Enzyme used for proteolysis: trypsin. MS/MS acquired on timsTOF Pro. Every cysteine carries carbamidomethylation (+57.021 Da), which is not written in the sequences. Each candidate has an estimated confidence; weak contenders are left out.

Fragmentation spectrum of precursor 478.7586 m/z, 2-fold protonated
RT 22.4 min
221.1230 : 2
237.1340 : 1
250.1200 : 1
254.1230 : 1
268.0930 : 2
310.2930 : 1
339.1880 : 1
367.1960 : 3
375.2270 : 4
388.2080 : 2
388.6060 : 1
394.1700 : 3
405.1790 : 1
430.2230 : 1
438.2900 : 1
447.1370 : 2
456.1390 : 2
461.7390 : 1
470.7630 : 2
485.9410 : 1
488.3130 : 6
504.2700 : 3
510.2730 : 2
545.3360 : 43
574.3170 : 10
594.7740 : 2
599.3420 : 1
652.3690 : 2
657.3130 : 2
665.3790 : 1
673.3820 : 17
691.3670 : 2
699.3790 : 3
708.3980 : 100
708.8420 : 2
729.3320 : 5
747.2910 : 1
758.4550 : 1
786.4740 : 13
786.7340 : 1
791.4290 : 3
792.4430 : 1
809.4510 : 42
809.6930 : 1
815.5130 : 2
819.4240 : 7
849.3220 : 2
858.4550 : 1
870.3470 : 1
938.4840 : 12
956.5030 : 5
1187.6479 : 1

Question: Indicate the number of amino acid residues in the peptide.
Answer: It has 8 residues.

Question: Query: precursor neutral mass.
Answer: 955.503 Da, the result of (m/z minus 1.00728) times 2.

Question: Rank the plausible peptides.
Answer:
1. FTYGIVTR, probability 0.98

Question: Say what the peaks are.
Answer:
ion	m/z
b3-H2O	394.1700
y4	488.3130
y5	545.3360
y6-NH3	691.3670
y6	708.3980
y7-H2O	791.4290
y7	809.4510

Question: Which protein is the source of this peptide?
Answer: DAGKc domain-containing protein (PDIGIT_LOCUS930, A0A9W4U354), residues 315 to 322.

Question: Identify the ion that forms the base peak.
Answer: It is y6 at m/z 708.3980: the last 6 residues (YGIVTR), charge 1+.